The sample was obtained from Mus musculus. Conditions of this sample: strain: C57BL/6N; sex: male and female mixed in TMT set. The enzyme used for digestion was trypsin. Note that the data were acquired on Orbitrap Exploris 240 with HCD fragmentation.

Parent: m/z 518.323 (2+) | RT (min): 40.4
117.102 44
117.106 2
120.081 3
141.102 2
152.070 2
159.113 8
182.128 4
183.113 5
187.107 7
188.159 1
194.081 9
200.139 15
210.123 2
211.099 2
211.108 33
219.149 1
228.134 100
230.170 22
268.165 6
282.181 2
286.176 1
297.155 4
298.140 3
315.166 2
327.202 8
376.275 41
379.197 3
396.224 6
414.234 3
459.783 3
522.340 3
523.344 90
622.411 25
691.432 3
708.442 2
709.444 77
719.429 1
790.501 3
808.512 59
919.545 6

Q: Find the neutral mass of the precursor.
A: 1034.631 Da, i.e. (m/z − 1.00728) × 2.

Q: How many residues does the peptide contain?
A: Peptide length = 7 residues.

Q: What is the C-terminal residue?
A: K, that is, lysine.

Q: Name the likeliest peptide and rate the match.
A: VQVSVFK(+229.16) (confidence 99%)

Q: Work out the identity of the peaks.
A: 120.081 -> F immonium, 159.113 -> internal VS-28, 187.107 -> internal VS, 200.139 -> a2, 210.123 -> b2-18, 211.108 -> b2-17, 228.134 -> b2, 230.170 -> cleaved tag, 268.165 -> internal VSV-18, 286.176 -> internal VSV, 297.155 -> internal QVS-18, 315.166 -> internal QVS, 327.202 -> b3, 376.275 -> y1, 396.224 -> b4-18, 414.234 -> b4, 459.783 -> y6-18(2+), 523.344 -> y2, 622.411 -> y3, 691.432 -> y4-18, 709.444 -> y4, 790.501 -> y5-18, 808.512 -> y5, 919.545 -> y6-17

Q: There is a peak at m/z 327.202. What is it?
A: m/z 327.202 is b3: the first 3 residues (VQV), charge 1+.

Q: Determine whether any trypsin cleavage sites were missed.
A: No site was missed.

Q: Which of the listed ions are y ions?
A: y1, y2, y3, y4 and y5.